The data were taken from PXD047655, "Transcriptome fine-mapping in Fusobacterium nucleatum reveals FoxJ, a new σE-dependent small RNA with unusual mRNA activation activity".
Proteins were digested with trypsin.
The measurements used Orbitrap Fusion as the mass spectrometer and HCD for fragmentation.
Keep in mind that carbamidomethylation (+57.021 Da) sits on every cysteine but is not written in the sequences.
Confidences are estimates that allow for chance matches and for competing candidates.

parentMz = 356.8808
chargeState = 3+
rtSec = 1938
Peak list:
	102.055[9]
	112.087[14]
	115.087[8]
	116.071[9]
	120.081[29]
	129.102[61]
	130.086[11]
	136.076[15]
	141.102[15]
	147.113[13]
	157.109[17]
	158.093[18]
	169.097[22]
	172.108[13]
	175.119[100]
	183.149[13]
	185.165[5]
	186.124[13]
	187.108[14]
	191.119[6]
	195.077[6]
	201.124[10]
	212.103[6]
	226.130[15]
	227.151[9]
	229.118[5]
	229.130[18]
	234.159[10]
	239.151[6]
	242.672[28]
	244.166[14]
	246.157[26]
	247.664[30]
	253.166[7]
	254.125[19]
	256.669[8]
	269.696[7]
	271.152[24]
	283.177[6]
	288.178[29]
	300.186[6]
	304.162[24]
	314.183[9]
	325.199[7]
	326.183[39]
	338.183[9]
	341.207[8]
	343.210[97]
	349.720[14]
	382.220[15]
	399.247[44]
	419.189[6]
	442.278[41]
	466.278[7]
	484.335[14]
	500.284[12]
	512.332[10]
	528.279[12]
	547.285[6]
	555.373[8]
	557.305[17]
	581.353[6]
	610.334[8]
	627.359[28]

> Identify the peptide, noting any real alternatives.
RNKLDVPAR [0.99]

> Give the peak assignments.
175.12 → y1
246.16 → y2
343.21 → y3
172.11 → y3(2+)
442.28 → y4
557.31 → y5
271.15 → b2
399.25 → b3
512.33 → b4
256.67 → b4(2+)
627.36 → b5
314.18 → b5(2+)
157.11 → y1-H2O
158.09 → y1-NH3
229.13 → y2-NH3
325.20 → y3-H2O
326.18 → y3-NH3
254.13 → b2-NH3
382.22 → b3-NH3
247.66 → b4-H2O(2+)
610.33 → b5-NH3
484.34 → a4
141.10 → internal PA-CO
169.10 → internal PA
201.12 → internal LD-CO
229.12 → internal LD
112.09 → imm R-NH3

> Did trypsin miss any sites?
2 altogether: after R1 and K3.

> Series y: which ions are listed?
y1, y2, y3, y4 and y5.

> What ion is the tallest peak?
Ion: y1. m/z: 175.119. Corresponds to the last residue (R), charge 1+.